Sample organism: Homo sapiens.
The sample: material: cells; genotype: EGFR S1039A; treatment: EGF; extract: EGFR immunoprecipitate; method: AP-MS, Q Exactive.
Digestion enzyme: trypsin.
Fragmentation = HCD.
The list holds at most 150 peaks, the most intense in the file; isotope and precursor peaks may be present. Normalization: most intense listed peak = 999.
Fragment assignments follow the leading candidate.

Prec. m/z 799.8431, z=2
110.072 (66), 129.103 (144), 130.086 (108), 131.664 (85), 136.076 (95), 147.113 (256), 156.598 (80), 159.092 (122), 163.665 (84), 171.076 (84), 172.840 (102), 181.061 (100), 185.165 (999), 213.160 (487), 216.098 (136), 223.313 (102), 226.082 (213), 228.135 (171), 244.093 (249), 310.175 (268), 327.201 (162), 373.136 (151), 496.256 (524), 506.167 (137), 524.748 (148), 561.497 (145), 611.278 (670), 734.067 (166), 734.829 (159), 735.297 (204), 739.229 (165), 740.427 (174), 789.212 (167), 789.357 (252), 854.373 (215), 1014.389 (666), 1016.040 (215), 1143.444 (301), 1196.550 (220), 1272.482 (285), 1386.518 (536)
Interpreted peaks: 185.165: a2 | 611.278: y4 | 1014.389: y7 | 1386.518: y10 | 496.256: y3 | 213.160: b2 | 1143.444: y8 | 1272.482: y9 | 310.175: y2 | 147.113: y1 | 244.093: internal-NE | 854.373: y6 | 226.082: internal-NE-H2O | 228.135: internal-LN | 327.201: b3 | 373.136: internal-NEE | 129.103: y1-H2O | 216.098: internal-NE-CO | 159.092: immonium W | 130.086: y1-NH3 | 136.076: immonium Y
Call: VLNEEC(+57.02)DQN(+0.98)WYK
Conf.: very likely
Elemental formula: C69H99N17O25S; Calculated monoisotopic mass: 1597.6719 Da; Species: Homo sapiens